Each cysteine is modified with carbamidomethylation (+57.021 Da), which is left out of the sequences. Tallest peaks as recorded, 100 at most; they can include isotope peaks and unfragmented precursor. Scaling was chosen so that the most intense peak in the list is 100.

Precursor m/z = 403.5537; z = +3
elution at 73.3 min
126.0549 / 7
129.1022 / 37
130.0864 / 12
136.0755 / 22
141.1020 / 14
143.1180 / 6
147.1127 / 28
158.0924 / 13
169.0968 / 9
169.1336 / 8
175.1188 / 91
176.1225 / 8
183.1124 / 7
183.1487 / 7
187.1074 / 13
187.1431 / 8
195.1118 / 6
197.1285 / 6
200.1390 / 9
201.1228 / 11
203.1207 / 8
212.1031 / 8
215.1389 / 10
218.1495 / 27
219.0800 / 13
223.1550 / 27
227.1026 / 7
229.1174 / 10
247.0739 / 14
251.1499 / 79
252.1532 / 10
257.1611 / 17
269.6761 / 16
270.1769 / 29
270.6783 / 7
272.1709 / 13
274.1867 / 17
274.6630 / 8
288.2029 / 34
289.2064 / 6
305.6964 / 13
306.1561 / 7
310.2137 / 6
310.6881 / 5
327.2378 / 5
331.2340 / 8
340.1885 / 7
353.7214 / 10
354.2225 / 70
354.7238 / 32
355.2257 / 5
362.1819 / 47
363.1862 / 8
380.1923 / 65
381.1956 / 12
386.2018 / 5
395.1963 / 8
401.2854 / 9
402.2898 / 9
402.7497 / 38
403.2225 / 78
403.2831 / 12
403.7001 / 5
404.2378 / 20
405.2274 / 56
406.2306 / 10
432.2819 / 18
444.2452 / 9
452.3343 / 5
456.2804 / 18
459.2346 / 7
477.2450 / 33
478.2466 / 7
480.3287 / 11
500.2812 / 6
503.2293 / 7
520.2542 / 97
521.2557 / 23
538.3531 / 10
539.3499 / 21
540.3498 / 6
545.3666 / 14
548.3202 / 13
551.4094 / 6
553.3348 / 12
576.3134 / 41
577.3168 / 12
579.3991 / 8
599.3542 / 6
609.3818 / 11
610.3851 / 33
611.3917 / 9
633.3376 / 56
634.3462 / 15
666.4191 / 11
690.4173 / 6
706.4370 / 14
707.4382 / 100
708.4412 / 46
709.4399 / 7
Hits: {"HLEPVIDMVR": "99%"}
Mods: none | Formula: C53H89N15O15S | Error: +0.8 ppm | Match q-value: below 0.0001 | From protein: Biotin synthase (bioB, Q1LS73) | Order not shown by the fragments: H1-L2
Identified fragments:
175.1188 y1
274.1867 y2
405.2274 y3
520.2542 y4
633.3376 y5
251.1499 b2
380.1923 b3
477.2450 b4
576.3134 b5
158.0924 y1-NH3
257.1611 y2-NH3
503.2293 y4-NH3
362.1819 b3-H2O
459.2346 b4-H2O
223.1550 a2
548.3202 a5
169.1336 int(PV-CO)
197.1285 int(PV)
201.1228 int(ID-CO)
219.0800 int(DM-CO)
227.1026 int(EP)
229.1174 int(ID)
247.0739 int(DM)
310.2137 int(PVI)
340.1885 int(LEP)
176.1225 y1 iso1
252.1532 b2 iso1
363.1862 b3-H2O iso1
381.1956 b3 iso1
406.2306 y3 iso1
478.2466 b4 iso1
521.2557 y4 iso1
577.3168 b5 iso1
634.3462 y5 iso1
Likely co-fragmented peptide: KVVEPLITLAK, charge 3, m/z 404.26; its peaks: y1 147.1127, y2 218.1495, b3 327.2378, y3 331.2340, y4 432.2819, b4 456.2804, y5 545.3666, b5 553.3348, b6 666.4191

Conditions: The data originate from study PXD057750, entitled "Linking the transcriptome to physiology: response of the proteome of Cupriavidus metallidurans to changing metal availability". Species: Cupriavidus metallidurans CH34. Conditions of this sample: medium: Tris-buffered mineral salt medium with sodium gluconate. Proteolysis: trypsin. MS instrument: Orbitrap Exploris 480 | fragmentation: HCD.